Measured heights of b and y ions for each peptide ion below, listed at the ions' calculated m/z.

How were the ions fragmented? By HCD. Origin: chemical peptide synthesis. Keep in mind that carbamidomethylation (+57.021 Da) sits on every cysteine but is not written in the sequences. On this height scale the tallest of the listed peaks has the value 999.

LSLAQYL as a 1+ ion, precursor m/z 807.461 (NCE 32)
132.102 (rel. 639) <y1>
201.123 (rel. 839) <b2>
295.165 (rel. 899) <y2>
314.207 (rel. 779) <b3>
385.245 (rel. 999) <b4>
423.224 (rel. 160) <y3>
513.303 (rel. 460) <b5>
676.366 (rel. 280) <b6>

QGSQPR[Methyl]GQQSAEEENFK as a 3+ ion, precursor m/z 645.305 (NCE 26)
147.113 (rel. 30) <y1>
186.087 (rel. 50) <b2>
273.119 (rel. 150) <b3>
294.181 (rel. 40) <y2>
363.188 (rel. 20) <b7++>
401.178 (rel. 30) <b4>
408.224 (rel. 40) <y3>
427.217 (rel. 50) <b8++>
433.698 (rel. 20) <y7++>
477.214 (rel. 20) <y8++>
491.247 (rel. 20) <b9++>
534.763 (rel. 10) <b10++>
537.267 (rel. 60) <y4>
541.243 (rel. 20) <y9++>
570.281 (rel. 10) <b11++>
634.803 (rel. 20) <b12++>
666.309 (rel. 120) <y5>
668.347 (rel. 30) <b6>
718.842 (rel. 30) <y12++>
767.368 (rel. 999) <y13++>
795.352 (rel. 260) <y6>
820.867 (rel. 10) <b15++>
831.398 (rel. 100) <y14++>
866.389 (rel. 220) <y7>
874.914 (rel. 220) <y15++>
894.401 (rel. 20) <b16++>
903.424 (rel. 210) <y16++>
953.421 (rel. 240) <y8>
1081.480 (rel. 50) <y9>

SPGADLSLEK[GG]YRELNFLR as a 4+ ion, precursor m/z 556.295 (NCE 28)
175.119 (rel. 40) <y1>
185.092 (rel. 100) <b2>
242.114 (rel. 30) <b3>
288.203 (rel. 20) <y2>
428.178 (rel. 80) <b5>
435.271 (rel. 30) <y3>
451.586 (rel. 30) <y9+++>
474.275 (rel. 30) <y7++>
494.600 (rel. 60) <y10+++>
532.295 (rel. 100) <y11+++>
541.262 (rel. 120) <b6>
549.314 (rel. 70) <y4>
555.806 (rel. 430) <y8++>
556.783 (rel. 210) <b10++>
561.306 (rel. 60) <y12+++>
599.000 (rel. 30) <y13+++>
628.294 (rel. 130) <b7>
676.875 (rel. 420) <y9++>
680.029 (rel. 150) <y16+++>
741.397 (rel. 999) <y10++>
791.441 (rel. 30) <y6>
797.939 (rel. 390) <y11++>
841.455 (rel. 420) <y12++>
897.997 (rel. 40) <y13++>
955.510 (rel. 60) <y14++>

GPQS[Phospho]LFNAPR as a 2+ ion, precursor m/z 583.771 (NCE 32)
155.081 (rel. 280) <b2>
175.119 (rel. 120) <y1>
272.172 (rel. 480) <y2>
283.140 (rel. 120) <b3>
302.664 (rel. 10) <y5++>
343.209 (rel. 350) <y3>
457.252 (rel. 519) <y4>
555.261 (rel. 210) <y9++>
604.320 (rel. 999) <y5>
717.404 (rel. 370) <y6>
884.403 (rel. 190) <y7>
1012.461 (rel. 20) <y8>